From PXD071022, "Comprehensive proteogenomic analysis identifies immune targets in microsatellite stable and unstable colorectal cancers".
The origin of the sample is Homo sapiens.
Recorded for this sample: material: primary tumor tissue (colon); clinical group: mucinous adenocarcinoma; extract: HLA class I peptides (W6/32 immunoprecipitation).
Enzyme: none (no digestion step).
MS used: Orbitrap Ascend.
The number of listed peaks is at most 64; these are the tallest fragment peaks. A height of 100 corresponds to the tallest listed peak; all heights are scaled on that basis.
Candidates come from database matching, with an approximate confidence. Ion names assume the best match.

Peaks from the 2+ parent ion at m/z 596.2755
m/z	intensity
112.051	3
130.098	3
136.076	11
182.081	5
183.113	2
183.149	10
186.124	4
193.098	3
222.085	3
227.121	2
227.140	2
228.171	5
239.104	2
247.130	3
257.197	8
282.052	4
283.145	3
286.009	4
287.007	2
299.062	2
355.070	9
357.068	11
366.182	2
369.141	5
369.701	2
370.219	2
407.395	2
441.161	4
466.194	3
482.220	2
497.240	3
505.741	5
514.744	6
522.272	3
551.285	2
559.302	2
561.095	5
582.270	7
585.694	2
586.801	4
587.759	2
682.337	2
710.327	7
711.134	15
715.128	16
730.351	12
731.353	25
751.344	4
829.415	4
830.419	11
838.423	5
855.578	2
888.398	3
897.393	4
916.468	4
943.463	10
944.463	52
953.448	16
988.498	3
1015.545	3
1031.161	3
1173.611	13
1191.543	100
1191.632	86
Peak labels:
- y1, 182.081
- y2, 239.104
- y4, 482.220
- y8++, 514.744
- b4, 582.270
- b5, 710.327
- b6, 838.423
- b7, 953.448
- b8++, 505.741
- a2, 283.145
- a5, 682.337
- parent-NH3++, 587.759
- parent, 1191.543
- immonium Y, 136.076
Peptide candidates:
  YFRDQKDGY - 0.90
Elemental formula: C54H74N14O17; Monoisotopic mass: 1190.5356 Da; Precursor error: +0.7 ppm; Backbone bonds with an ion: 6 of 8; Precursor neutral mass: 1190.536 Da; Order not fixed by the main ion series: F2-D4